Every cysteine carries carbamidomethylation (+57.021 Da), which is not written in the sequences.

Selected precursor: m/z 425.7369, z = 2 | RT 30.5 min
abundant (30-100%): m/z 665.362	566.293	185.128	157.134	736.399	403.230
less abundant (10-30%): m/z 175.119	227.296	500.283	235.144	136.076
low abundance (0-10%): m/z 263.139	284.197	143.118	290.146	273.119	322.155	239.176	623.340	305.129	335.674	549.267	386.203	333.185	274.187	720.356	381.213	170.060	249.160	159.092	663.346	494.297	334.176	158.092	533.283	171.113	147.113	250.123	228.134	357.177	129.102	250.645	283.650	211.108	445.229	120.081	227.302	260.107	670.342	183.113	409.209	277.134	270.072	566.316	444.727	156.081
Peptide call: LNELSFK - good
Monoisotopic mass: 849.4596 Da | Cleavages seen: 4 of 6 | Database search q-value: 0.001 | Precursor neutral mass: 849.459 Da
Annotated peaks: immonium F = 120.081, y_1-H2O = 129.102, y_1 = 147.113, b_2-NH3 = 211.108, b_2 = 228.134, b_3 = 357.177, y_3 = 381.213, y_4 = 494.297, y_5 = 623.340, y_6-NH3 = 720.356
Further peaks fit a co-eluting peptide: LAVYIDR (2+, m/z 425.25): y_1 = 175.119, b_2 = 185.128, b_3 = 284.197, y_2 = 290.146, y_3 = 403.230, y_4 = 566.293, y_5 = 665.362, y_6 = 736.399

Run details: Species: Homo sapiens. Tissue was pulverised and extracted in RIPA buffer. EVs were isolated by collagenase digestion, size exclusion chromatography and density gradient ultracentrifugation. Digestion used the PreOmics iST kit (Lys-C/trypsin). Label-free LC-MS/MS was run on an Orbitrap Exploris 480. enzyme=trypsin. Fragment spectra were generated by HCD and measured on Orbitrap Exploris 480.